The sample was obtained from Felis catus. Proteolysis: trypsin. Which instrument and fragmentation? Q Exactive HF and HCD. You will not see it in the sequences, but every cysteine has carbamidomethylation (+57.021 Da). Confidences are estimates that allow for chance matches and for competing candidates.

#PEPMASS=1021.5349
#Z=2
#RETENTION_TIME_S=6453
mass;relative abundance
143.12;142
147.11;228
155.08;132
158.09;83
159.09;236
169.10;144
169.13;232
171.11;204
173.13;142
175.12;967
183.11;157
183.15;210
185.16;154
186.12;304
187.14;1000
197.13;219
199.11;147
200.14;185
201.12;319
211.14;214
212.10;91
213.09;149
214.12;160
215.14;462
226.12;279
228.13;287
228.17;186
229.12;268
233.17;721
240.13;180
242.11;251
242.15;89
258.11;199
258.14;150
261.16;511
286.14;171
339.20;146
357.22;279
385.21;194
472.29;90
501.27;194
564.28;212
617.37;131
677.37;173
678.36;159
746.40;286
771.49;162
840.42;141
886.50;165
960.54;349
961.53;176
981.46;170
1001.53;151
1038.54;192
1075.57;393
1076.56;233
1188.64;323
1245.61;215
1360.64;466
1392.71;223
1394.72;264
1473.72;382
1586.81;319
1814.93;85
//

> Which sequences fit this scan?
* VKEVLLDEDDDLWIALR | confident, 99%

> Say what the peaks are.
[(158.09, "y1-NH3"), (159.09, "imm W"), (175.12, "y1"), (211.14, "b2-NH3"), (228.17, "b2"), (339.20, "b3-H2O"), (357.22, "b3"), (501.27, "y8++"), (771.49, "y6"), (886.50, "y7"), (1001.53, "y8"), (1245.61, "y10"), (1360.64, "y11"), (1473.72, "y12"), (1586.81, "y13"), (1814.93, "y15")]

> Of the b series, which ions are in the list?
b2 and b3.

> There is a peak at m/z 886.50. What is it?
The signal at m/z 886.50 is annotated y7: the last 7 residues (DLWIALR), charge 1+.